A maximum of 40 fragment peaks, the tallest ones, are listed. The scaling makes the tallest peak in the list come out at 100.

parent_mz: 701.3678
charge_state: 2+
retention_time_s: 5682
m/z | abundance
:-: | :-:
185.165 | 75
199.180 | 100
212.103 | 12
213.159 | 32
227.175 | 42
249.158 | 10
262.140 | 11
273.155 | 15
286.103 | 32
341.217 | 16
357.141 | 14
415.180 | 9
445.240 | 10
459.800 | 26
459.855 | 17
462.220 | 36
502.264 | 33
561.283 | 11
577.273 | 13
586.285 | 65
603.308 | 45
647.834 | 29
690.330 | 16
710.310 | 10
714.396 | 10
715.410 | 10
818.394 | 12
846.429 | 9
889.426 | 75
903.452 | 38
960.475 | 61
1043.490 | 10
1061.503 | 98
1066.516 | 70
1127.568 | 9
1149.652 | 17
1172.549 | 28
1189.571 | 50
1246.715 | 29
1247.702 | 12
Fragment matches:
262.14	y2+
462.22	y4+
561.28	y5+
690.33	y6+
818.39	y7+
889.43	y8+
960.48	y9+
1061.50	y10+
1189.57	y11+
213.16	b2+
341.22	b3+
1043.49	y10-H2O+
1172.55	y11-NH3+
586.29	y11-H2O++
185.17	a2+
415.18	int. VAED
Sequence: LVQTAAQQ(+0.98)VAEDK 0.95
Theoretical neutral mass: 1400.7147 Da | Explained intensity: 50% | Bonds covered: 9 of 12 | Species: Homo sapiens | Neutral mass: 1400.721 Da | Stretches of unproven order: L1-V2, A10-E11, D12-K13

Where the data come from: Taxonomy: Homo sapiens. SILAC arginine labelling, urea lysis, 1:1 mixing, Lys-C and trypsin digestion, HILIC peptide fractionation, nano reversed-phase C18 50 cm column LC-MS/MS on a Q Exactive, Top10 data-dependent acquisition. Sample details: strain: U2OS; material: whole cell lysate; method: SILAC (light vs heavy arginine), Q Exactive Top10 DDA. For digestion, trypsin was used. Fragmentation mode: HCD.